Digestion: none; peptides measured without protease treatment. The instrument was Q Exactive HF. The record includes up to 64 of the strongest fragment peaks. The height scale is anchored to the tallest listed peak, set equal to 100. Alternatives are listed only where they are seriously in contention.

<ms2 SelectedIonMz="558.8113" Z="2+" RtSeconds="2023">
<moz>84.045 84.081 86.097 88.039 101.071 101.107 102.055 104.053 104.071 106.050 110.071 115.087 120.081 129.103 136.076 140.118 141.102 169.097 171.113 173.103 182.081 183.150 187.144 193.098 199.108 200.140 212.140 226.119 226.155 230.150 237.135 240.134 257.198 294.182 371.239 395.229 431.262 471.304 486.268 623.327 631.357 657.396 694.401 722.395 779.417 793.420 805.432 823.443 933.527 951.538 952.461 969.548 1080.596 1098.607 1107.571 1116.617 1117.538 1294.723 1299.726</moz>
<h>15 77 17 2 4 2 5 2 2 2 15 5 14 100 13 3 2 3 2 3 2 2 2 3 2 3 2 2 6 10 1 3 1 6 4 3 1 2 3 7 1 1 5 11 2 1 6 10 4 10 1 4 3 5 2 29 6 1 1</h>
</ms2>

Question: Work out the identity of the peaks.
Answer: 294.18: y2, 395.23: y3, 631.36: y5, 371.24: b3, 486.27: b4, 623.33: b5, 722.40: b6, 823.44: b7, 951.54: b8, 805.43: b7-H2O, 933.53: b8-H2O, 187.14: a2, 694.40: a6, 1116.62: parent, 84.08: immonium K-NH3, 86.10: immonium L/I, 88.04: immonium D, 101.11: immonium K, 110.07: immonium H, 120.08: immonium F

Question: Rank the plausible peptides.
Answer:
  TIRDHVTKF 0.99

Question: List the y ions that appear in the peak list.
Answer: y2, y3 and y5.

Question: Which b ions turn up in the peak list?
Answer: b3, b4, b5, b6, b7 and b8.